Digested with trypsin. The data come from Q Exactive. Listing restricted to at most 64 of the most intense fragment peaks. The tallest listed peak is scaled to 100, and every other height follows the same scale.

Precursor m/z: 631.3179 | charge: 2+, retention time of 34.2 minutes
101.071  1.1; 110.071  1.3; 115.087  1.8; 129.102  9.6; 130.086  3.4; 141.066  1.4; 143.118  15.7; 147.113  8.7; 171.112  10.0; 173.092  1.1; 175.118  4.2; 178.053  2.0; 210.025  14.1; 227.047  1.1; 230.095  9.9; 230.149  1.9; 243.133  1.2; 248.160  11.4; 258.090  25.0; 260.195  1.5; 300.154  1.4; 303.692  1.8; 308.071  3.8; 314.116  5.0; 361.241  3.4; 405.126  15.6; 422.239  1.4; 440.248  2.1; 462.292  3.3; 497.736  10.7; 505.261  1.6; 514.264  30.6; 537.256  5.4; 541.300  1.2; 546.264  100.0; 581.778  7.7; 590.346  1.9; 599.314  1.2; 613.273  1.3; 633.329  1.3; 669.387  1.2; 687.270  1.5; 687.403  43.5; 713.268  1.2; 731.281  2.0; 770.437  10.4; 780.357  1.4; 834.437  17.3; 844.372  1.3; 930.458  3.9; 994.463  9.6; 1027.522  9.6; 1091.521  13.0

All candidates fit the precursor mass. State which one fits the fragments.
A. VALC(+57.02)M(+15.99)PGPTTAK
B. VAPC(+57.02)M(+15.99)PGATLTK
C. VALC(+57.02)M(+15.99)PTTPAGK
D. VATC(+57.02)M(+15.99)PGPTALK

B
For the b and y ions, the match counts are 5 for A, 13 for B, 5 for C and 6 for D.

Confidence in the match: very high, 99%
Peak labels: 147.113 = y1 | 248.160 = y2 | 361.241 = y3 | 462.292 = y4 | 590.346 = y6 | 687.403 = y7 | 834.437 = y8 | 994.463 = y9 | 497.736 = y9++ | 1091.521 = y10 | 546.264 = y10++ | 581.778 = y11++ | 171.112 = b2 | 129.102 = y1-H2O | 130.086 = y1-NH3 | 230.149 = y2-H2O | 669.387 = y7-H2O | 770.437 = y8-CH4SO | 1027.522 = y10-CH4SO | 514.264 = y10-CH4SO++ | 537.256 = y10-H2O++ | 143.118 = a2 | 599.314 = precursor-CH4SO++ | 173.092 = internal-AT | 230.095 = internal-PC(+57.02)-CO | 258.090 = internal-PC(+57.02) | 308.071 = internal-C(+57.02)M(+15.99) | 405.126 = internal-PC(+57.02)M(+15.99) | 440.248 = internal-PGATL | 541.300 = internal-PGATLT